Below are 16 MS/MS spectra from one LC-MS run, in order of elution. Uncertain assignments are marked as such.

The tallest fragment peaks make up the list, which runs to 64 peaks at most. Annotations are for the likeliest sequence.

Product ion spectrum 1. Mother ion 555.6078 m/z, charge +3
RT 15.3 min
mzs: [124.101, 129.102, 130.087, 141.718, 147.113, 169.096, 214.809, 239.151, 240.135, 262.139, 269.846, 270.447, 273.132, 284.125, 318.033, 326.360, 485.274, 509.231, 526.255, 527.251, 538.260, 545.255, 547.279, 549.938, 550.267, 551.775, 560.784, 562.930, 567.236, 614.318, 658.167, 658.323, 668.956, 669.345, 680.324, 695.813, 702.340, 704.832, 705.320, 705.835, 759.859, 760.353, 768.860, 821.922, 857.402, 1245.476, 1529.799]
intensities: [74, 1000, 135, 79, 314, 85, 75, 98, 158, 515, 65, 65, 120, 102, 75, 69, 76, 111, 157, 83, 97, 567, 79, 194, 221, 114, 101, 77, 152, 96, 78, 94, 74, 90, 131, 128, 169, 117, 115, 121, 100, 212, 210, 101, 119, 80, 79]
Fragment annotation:
129.10	y(1)-H2O
130.09	y(1)-NH3
147.11	y(1)
169.10	internal PA
239.15	b(2)-H2O
240.14	b(2)-NH3
262.14	y(2)
284.13	y(5)^2+
485.27	b(4)
526.26	y(10)^2+
549.94	precursor-NH3^3+
550.27	precursor-NH3^3+ M+1
567.24	y(5)
614.32	b(5)
680.32	y(6)
702.34	b(13)^2+
704.83	y(13)^2+
759.86	b(14)^2+
760.35	y(14)-NH3^2+
768.86	y(14)^2+
857.40	b(8)
Likeliest peptide: KQVEEAGDKLPADDK plus a sodium ion in place of a proton (+21.982 Da), site not determined (confidence 0.90)

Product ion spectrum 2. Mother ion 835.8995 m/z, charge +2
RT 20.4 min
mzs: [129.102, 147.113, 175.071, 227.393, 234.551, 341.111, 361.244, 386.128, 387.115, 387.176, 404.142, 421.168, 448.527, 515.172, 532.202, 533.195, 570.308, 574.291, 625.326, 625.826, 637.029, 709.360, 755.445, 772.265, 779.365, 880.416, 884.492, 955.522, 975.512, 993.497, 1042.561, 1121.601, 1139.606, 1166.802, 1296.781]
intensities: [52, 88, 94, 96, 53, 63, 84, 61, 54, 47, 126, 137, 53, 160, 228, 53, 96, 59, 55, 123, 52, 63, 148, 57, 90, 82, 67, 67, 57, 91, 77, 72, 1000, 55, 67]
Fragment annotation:
129.10	y(1)-H2O
147.11	y(1)
175.07	b(2)
361.24	y(3)
386.13	b(4)-H2O
387.12	b(4)-NH3
404.14	b(4)
515.17	b(5)-NH3
532.20	b(5)
570.31	y(11)^2+
625.33	y(12)-H2O^2+
625.83	y(12)-NH3^2+
755.45	y(7)
884.49	y(8)
955.52	y(9)
1042.56	y(10)
1121.60	y(11)-H2O
1139.61	y(11)
Likeliest peptide: SSDNQPSAEGSHLTLK (confidence 0.99)
Mods: none | Backbone bonds with an ion: 9 of 15 | Termini: one end was not made by the enzyme

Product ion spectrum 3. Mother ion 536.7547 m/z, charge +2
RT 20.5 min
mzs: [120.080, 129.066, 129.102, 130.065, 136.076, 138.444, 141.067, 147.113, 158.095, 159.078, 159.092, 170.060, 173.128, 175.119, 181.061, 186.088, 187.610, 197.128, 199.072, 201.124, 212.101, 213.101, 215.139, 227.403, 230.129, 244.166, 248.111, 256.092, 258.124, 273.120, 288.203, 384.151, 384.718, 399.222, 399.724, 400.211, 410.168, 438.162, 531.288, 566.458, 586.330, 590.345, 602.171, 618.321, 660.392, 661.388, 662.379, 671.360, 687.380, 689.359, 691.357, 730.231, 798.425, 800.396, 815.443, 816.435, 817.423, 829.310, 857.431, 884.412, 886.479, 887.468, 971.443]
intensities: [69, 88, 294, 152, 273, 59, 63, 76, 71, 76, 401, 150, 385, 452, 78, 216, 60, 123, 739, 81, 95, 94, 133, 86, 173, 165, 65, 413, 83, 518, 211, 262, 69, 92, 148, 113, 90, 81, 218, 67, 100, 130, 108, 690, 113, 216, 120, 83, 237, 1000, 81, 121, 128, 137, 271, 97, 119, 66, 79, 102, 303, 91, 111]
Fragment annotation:
141.07	internal AS-H2O
158.10	y(1)-NH3
159.08	internal AS
175.12	y(1)
181.06	b(2)-H2O
186.09	internal GQ
199.07	b(2)
256.09	b(3)
273.12	internal ASN
288.20	y(2)
384.15	b(4)
438.16	b(5)-NH3
531.29	y(4)
618.32	y(5)
689.36	y(6)
800.40	y(7)-NH3
817.42	y(7)
Likeliest peptide: TN(-nh3)GQASNELR (confidence 0.70)

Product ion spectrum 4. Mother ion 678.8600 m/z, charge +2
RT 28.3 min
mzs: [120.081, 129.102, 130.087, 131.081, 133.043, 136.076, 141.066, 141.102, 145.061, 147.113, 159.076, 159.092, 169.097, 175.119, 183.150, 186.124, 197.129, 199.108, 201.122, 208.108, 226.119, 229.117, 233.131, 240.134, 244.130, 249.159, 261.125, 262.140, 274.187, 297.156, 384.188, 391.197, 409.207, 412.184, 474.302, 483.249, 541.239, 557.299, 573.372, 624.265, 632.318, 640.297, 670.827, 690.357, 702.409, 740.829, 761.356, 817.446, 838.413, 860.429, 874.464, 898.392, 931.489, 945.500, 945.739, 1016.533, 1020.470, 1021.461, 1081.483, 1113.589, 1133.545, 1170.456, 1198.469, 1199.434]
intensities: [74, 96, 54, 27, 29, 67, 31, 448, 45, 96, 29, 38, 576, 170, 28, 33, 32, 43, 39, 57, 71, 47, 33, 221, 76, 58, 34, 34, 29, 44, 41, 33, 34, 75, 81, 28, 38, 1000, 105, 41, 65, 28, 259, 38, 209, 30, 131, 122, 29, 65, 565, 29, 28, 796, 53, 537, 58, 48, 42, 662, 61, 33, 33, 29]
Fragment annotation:
141.10	internal PA-CO
145.06	b(2)
169.10	internal PA
175.12	y(1)
197.13	internal VP
201.12	internal VT
226.12	b(3)-H2O
229.12	internal EV
240.13	internal PAA
244.13	b(3)
274.19	y(2)
297.16	internal PAAG
412.18	internal PAAGD
474.30	y(4)
557.30	y(11)^2+
573.37	y(5)
702.41	y(6)
817.45	y(7)
874.46	y(8)
945.50	y(9)
1016.53	y(10)
1113.59	y(11)
Likeliest peptide: SGVPAAGDEVTVVR (confidence 0.99)
Mods: none | Backbone bonds with an ion: 11 of 13 | Termini: one end was not made by the enzyme

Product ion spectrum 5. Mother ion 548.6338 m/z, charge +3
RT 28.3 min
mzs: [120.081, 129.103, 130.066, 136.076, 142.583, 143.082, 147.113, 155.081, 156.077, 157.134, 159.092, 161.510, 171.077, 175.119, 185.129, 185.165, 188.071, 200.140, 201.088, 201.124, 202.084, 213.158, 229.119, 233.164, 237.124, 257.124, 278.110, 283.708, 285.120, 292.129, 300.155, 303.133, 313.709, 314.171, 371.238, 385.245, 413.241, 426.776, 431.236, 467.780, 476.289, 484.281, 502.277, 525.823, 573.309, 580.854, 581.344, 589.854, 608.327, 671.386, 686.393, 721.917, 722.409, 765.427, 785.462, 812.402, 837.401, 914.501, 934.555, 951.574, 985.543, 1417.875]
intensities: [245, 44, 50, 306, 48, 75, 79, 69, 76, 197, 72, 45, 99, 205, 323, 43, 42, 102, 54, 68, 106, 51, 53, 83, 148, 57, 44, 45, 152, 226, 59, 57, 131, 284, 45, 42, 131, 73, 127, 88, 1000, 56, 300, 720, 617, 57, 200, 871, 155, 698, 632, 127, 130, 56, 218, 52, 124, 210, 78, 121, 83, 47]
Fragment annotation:
136.08	immonium Y
175.12	y(1)
201.12	internal VE-CO
202.08	b(3)
229.12	internal VE
285.12	b(4)-H2O
292.13	internal YQ
303.13	b(4)
313.71	y(5)^2+
371.24	y(3)
467.78	y(8)-NH3^2+
476.29	y(8)^2+
525.82	y(9)^2+
580.85	y(10)-H2O^2+
581.34	y(10)-NH3^2+
589.85	y(10)^2+
671.39	y(11)^2+
721.92	y(12)^2+
765.43	y(13)^2+
934.56	y(8)-NH3
951.57	y(8)
Likeliest peptide: GGSTYQVPVEVRPVR (confidence 0.99)
Mods: none | Backbone bonds with an ion: 9 of 14 | Termini: one end was not made by the enzyme

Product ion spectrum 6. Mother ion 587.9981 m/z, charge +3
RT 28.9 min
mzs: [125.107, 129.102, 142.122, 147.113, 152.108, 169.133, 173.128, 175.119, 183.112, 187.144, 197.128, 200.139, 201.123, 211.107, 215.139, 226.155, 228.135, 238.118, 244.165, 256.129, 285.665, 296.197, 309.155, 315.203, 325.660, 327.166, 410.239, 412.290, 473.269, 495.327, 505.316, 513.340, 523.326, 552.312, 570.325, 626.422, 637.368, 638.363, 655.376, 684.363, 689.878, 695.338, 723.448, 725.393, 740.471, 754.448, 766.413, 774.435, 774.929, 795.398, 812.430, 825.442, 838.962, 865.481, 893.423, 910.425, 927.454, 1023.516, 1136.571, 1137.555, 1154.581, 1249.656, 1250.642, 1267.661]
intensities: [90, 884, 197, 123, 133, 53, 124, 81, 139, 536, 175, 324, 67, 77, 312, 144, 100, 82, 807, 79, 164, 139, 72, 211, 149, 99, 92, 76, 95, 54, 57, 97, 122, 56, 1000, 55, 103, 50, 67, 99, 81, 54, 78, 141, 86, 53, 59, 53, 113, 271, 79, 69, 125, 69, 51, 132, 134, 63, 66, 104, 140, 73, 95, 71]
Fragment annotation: none made
Likeliest peptide: none found

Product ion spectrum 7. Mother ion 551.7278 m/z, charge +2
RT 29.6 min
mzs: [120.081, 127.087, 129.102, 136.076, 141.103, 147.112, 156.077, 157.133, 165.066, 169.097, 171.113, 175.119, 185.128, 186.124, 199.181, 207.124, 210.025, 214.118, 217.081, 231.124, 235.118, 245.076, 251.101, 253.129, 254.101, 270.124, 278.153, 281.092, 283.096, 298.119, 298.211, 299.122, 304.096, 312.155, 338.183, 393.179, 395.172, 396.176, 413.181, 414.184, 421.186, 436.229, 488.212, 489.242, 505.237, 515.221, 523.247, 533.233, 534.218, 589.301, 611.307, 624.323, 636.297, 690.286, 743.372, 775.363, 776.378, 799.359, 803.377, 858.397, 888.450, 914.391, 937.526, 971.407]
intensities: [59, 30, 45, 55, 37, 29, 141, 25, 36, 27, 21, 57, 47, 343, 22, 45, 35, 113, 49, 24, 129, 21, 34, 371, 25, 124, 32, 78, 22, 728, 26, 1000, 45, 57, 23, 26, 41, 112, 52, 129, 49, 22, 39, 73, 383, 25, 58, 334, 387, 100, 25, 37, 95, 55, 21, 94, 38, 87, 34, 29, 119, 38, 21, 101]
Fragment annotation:
136.08	immonium Y
175.12	y(1)
304.10	b(3)
636.30	y(5)
799.36	y(6)
914.39	y(7)
971.41	y(8)
Likeliest peptide: MGDYGC(cam)MLR (confidence 0.80)

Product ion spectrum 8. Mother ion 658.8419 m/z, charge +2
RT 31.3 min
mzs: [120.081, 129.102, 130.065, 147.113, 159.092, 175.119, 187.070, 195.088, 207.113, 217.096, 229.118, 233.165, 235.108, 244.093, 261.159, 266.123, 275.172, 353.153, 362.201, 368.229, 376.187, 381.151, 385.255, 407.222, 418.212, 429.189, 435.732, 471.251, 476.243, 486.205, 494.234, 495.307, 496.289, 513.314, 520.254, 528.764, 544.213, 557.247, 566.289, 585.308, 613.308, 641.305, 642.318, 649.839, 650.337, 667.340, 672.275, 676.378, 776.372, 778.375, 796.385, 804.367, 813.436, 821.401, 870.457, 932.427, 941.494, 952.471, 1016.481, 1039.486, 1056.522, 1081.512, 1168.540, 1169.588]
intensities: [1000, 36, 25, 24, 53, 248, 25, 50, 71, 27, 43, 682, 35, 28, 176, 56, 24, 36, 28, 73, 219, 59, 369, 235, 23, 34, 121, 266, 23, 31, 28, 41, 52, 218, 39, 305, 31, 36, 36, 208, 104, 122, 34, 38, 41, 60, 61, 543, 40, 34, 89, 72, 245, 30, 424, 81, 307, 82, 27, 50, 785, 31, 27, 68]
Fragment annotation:
120.08	immonium F
175.12	y(1)
187.07	internal DA
195.09	internal GH
229.12	internal LD
233.17	a(2)
244.09	internal DAG
261.16	b(2)
266.12	internal AGH
368.23	y(3)-NH3
376.19	b(3)
381.15	internal DAGH
385.26	y(3)
407.22	y(6)^2+
429.19	internal HYQ
435.73	y(7)^2+
471.25	y(8)^2+
495.31	y(4)-H2O
496.29	y(4)-NH3
513.31	y(4)
520.25	y(9)-NH3^2+
528.76	y(9)^2+
585.31	y(10)^2+
613.31	a(6)
641.31	b(6)
649.84	precursor-H2O^2+
650.34	precursor-H2O^2+ M+1
676.38	y(5)
776.37	a(7)
804.37	b(7)
813.44	y(6)
870.46	y(7)
932.43	b(8)
941.49	y(8)
1039.49	y(9)-NH3
1056.52	y(9)
Likeliest peptide: FLDAGHYQPLR (confidence 0.99)
Mods: none | Backbone bonds with an ion: 9 of 10 | Termini: one end was not made by the enzyme

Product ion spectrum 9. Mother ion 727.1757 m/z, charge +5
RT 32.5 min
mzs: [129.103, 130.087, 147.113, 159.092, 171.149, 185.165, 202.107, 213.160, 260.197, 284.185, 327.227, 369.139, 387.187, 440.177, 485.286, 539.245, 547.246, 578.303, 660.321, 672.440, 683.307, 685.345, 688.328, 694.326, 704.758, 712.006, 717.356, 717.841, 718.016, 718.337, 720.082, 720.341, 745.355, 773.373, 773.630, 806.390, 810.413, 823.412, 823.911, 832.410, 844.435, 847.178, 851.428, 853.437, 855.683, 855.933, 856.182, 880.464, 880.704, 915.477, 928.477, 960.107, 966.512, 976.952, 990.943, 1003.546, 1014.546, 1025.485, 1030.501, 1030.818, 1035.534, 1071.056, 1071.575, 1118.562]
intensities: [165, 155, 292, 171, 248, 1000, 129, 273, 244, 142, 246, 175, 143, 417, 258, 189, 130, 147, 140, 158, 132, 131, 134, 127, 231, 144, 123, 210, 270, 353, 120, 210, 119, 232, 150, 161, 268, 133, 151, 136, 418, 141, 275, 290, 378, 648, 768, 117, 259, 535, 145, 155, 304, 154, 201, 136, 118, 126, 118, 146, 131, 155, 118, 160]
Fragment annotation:
129.10	y(1)-H2O
130.09	y(1)-NH3
147.11	y(1)
185.17	a(2)
213.16	b(2)
260.20	y(2)
672.44	y(6)
685.35	y(12)^2+
688.33	b(12)-NH3^2+
773.37	b(14)-NH3^2+
810.41	y(14)^2+
823.41	b(15)-H2O^2+
823.91	b(15)-NH3^2+
832.41	b(15)^2+
851.43	y(15)-NH3^2+
880.46	b(16)-NH3^2+
928.48	y(16)^2+
1003.55	y(9)
1030.50	b(27)^3+
1035.53	y(18)^2+
1071.06	y(19)^2+
1118.56	y(10)
Likeliest peptide: IVSTQHHHHDLSVATLHVHINHDDCLEIAVLK (confidence 0.90)
Mods: none | Backbone bonds with an ion: 13 of 31

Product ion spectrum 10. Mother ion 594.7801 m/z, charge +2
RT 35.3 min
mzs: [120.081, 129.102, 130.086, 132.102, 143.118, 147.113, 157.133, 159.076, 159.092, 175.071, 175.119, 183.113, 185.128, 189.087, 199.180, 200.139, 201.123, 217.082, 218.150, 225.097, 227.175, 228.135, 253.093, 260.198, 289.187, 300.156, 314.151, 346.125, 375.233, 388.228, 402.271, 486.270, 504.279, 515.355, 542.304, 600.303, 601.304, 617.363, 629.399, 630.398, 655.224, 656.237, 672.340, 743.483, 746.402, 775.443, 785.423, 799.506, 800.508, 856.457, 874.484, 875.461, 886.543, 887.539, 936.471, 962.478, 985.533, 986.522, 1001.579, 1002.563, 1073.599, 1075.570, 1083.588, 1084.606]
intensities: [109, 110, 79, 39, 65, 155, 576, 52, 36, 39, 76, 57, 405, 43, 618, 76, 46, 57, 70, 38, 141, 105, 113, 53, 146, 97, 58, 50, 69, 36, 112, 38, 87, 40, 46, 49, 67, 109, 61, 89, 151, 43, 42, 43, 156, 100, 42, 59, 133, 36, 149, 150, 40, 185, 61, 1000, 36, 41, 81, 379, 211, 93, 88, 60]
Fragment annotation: none made
Likeliest peptide: not identified

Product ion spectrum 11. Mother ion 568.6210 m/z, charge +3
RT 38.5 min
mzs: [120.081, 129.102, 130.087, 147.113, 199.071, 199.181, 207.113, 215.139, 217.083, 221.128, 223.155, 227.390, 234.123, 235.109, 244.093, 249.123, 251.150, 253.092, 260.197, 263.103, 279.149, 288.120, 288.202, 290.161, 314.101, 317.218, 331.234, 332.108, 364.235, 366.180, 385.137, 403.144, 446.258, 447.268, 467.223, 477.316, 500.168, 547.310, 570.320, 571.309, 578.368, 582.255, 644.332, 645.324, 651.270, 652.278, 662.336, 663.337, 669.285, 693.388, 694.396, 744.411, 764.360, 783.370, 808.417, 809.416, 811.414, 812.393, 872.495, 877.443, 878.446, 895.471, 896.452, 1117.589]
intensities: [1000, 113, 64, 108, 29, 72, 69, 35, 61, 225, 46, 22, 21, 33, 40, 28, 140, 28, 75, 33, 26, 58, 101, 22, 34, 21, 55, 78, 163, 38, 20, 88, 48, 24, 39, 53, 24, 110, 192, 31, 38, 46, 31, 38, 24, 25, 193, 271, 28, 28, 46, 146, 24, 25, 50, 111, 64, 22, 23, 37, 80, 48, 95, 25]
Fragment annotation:
120.08	immonium F
129.10	y(1)-H2O
130.09	y(1)-NH3
147.11	y(1)
199.07	internal TD-H2O
199.18	a(2)
207.11	internal SF-CO
215.14	internal LT
217.08	internal TD
223.16	internal IH-CO
235.11	internal SF
251.15	internal IH
260.20	y(2)
263.10	internal FD
288.12	internal TDA
314.10	internal TDD-H2O
331.23	y(3)
332.11	internal TDD
364.24	b(3)
403.14	internal DTDA
446.26	y(4)
467.22	internal HLTD
477.32	b(4)
547.31	y(5)
578.37	b(5)
644.33	y(6)-H2O
662.34	y(6)
693.39	b(6)
808.42	b(7)
809.42	y(7)
877.44	b(8)-H2O
896.45	y(8)
Likeliest peptide: IIHLTDDSFDTDALK (confidence 0.70)

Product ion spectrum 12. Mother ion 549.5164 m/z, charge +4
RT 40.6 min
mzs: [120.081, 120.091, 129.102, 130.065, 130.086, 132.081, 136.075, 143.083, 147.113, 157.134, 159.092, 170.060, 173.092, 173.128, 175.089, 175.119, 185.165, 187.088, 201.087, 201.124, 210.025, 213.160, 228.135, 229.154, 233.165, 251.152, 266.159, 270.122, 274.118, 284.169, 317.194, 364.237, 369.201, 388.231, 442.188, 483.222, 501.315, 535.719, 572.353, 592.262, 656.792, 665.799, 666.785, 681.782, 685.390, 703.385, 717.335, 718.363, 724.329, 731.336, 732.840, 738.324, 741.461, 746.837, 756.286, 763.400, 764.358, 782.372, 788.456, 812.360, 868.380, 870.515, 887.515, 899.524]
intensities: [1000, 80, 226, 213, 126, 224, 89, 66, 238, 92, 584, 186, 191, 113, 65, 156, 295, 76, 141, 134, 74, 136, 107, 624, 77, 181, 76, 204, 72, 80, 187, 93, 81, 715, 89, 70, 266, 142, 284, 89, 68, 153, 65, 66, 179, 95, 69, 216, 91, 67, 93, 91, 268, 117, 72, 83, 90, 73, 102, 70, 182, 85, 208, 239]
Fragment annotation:
159.09	immonium W
175.12	y(1)
274.12	b(2)
317.19	y(3)
388.23	y(4)
501.32	y(5)
572.35	y(6)
681.78	b(12)-NH3^2+
738.32	b(13)-NH3^2+
746.84	b(13)^2+
812.36	b(14)^2+
Likeliest peptide: WSLVGEHNM(ox)HN(deam)GLMAIAAAR (confidence 0.70); WSLVGEHN(deam)M(ox)HNGLMAIAAAR (confidence 0.15)
Positional isomers that this scan does not fully resolve.

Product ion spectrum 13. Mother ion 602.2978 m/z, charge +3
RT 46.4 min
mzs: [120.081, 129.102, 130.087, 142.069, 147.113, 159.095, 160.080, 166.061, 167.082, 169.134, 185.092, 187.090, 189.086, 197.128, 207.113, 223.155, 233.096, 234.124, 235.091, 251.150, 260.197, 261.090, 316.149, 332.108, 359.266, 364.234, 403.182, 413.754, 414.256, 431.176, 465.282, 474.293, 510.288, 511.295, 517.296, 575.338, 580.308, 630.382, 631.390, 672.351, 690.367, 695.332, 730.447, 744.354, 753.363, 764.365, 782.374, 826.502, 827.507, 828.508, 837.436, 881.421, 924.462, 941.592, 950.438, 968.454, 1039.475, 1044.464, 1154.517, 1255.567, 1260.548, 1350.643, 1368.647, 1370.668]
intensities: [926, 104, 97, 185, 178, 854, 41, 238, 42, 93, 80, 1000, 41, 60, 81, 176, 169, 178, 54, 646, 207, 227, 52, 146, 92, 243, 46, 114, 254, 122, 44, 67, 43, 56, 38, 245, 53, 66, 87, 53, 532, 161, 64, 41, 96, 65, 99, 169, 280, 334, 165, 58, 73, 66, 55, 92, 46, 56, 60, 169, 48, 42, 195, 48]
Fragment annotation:
120.08	immonium F
129.10	y(1)-H2O
130.09	y(1)-NH3
147.11	y(1)
260.20	y(2)
316.15	internal TDV
332.11	internal TDD
359.27	y(3)
364.23	b(3)
431.18	internal DTDV
474.29	y(4)
575.34	y(5)
672.35	y(6)-H2O
690.37	y(6)
837.44	y(7)
881.42	b(7)
924.46	y(8)
950.44	b(8)-H2O
968.45	b(8)
1154.52	y(10)
1255.57	y(11)
Likeliest peptide: IIHWTDDSFDTDVLK (confidence 0.70)

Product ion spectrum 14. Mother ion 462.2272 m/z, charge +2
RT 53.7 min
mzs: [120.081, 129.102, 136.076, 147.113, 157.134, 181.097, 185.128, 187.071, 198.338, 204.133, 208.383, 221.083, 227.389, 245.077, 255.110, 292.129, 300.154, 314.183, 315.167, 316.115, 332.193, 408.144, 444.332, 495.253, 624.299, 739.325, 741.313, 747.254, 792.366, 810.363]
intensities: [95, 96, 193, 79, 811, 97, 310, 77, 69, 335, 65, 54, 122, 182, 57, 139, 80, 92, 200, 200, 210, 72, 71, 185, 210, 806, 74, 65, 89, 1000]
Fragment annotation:
129.10	y(1)-H2O
136.08	immonium Y
147.11	y(1)
157.13	a(2)
185.13	b(2)
187.07	internal AD
204.13	y(2)
245.08	internal DE
292.13	internal YQ
300.15	b(3)
314.18	y(3)-H2O
315.17	y(3)-NH3
316.12	internal ADE
332.19	y(3)
495.25	y(4)
624.30	y(5)
739.33	y(6)
810.36	y(7)
Likeliest peptide: IADEYQGK (confidence 0.99)
Mods: none | Backbone bonds with an ion: 7 of 7 | Termini: one end was not made by the enzyme

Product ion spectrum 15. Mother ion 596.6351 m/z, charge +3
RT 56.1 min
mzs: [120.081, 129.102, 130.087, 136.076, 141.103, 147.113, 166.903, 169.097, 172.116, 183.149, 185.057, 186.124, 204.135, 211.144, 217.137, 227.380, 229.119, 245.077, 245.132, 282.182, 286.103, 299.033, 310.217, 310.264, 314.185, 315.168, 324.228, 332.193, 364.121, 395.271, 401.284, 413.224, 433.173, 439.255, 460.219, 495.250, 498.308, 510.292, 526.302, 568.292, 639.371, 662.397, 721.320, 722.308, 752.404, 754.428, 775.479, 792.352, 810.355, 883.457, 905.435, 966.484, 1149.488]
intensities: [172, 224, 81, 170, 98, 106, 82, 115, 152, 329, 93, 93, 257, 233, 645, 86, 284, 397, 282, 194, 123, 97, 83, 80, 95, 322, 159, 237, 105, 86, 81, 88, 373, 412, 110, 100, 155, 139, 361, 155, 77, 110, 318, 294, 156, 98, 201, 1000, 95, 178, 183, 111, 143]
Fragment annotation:
129.10	y(1)-H2O
130.09	y(1)-NH3
136.08	immonium Y
141.10	internal AP-CO
147.11	y(1)
169.10	internal AP
183.15	internal PI-CO
186.12	y(2)-H2O
204.14	y(2)
211.14	internal PI
217.14	a(2)
229.12	internal LD
245.08	internal DE
245.13	b(2)
282.18	internal IAP
314.19	y(3)-H2O
315.17	y(3)-NH3
324.23	internal PIL
332.19	y(3)
413.22	b(4)
439.26	internal PILD
495.25	y(4)
498.31	a(5)
526.30	b(5)
721.32	y(6)
754.43	b(7)
792.35	y(7)
883.46	b(8)
905.44	y(8)
1149.49	y(10)
Likeliest peptide: MIAPILDEIAD(-h2o)EYQGK (confidence 0.50); MIAPILDEIADE(-h2o)YQGK (confidence 0.40)
Positional isomers that this scan does not fully resolve.

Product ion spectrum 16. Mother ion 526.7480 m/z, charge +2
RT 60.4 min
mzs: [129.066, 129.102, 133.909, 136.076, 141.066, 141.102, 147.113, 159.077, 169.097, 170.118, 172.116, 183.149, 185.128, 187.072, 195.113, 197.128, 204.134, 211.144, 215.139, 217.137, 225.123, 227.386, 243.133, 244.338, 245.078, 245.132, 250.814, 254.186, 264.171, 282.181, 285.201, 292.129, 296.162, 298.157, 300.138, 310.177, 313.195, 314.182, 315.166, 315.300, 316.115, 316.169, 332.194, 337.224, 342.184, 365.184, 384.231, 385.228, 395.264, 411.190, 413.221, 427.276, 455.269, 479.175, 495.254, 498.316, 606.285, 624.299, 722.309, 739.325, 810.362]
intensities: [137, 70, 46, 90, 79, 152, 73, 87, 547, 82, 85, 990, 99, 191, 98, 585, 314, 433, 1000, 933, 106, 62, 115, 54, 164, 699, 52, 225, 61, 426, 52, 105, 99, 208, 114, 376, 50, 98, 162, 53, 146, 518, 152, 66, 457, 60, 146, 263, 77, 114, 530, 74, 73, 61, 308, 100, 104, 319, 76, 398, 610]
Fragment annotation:
129.10	y(1)-H2O
136.08	immonium Y
147.11	y(1)
204.13	y(2)
215.14	a(2)
225.12	b(2)-H2O
243.13	b(2)
296.16	b(3)-H2O
314.18	y(3)-H2O
315.17	y(3)-NH3
316.12	internal ADE
332.19	y(3)
411.19	b(4)-H2O
479.18	internal ADEY
495.25	y(4)
606.29	y(5)-H2O
624.30	y(5)
739.33	y(6)
810.36	y(7)
Likeliest peptide: EIADEYQGK (confidence 0.99)
Mods: none | Backbone bonds with an ion: 7 of 8 | Termini: one end was not made by the enzyme

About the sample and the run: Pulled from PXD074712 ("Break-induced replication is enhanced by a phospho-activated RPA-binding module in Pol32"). The study's record names Escherichia coli and Saccharomyces cerevisiae. The sample: material: recombinant Trx-Pol32 RBM (aa 248-264) fusion protein expressed in E. coli; treatment: in vitro kinase reaction with TAP-tagged Cdc7. The enzyme used for digestion was trypsin. Fragmentation: HCD; instrument: Orbitrap Exploris 480.